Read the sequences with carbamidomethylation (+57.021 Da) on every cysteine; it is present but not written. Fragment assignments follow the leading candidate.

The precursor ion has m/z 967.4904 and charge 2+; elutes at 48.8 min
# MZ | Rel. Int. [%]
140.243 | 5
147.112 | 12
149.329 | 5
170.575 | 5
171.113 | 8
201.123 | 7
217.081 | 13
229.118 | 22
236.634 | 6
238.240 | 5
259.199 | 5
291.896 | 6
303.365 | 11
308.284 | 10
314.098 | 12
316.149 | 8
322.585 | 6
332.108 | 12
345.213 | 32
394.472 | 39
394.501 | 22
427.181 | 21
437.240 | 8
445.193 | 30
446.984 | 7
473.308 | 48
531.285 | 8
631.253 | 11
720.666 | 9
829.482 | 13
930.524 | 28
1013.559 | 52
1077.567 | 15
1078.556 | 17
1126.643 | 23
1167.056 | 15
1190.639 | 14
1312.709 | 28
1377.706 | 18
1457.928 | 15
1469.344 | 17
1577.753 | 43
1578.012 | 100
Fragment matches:
m/z 147.11: y1+ +K
m/z 345.21: y3+ +PT
m/z 473.31: y4+ +K
m/z 829.48: y8+
m/z 930.52: y9+ +T
m/z 1077.57: y10+ +M(ox)
m/z 1190.64: y11+ +L
m/z 229.12: b2+ +ID
m/z 316.15: b3+ +S
m/z 445.19: b4+ +E
m/z 1013.56: y10-CH4SO+
m/z 1126.64: y11-CH4SO+
m/z 1312.71: y13-CH4SO+
m/z 427.18: b4-H2O+
m/z 201.12: a2+
m/z 314.10: internal DSE-H2O
m/z 332.11: internal DSE
Assignment: IDSEIDALM(ox)TGALDKPTK - high, 99%
PTMs: oxidation on M9; Elemental formula: C82H140N20O31S; Backbone bonds with an ion: 10 of 17; Neutral mass: 1932.966 Da; Residues the ladder does not order: I1-D2, I5-A7, G11-D14, P16-T17

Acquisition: The sample originates from Schistosoma mansoni. Sample details: material: esophageal fragment of adult worm; time: adult, 45 days after mouse infection. Protease for the digest: trypsin. The instrument was Q Exactive HF.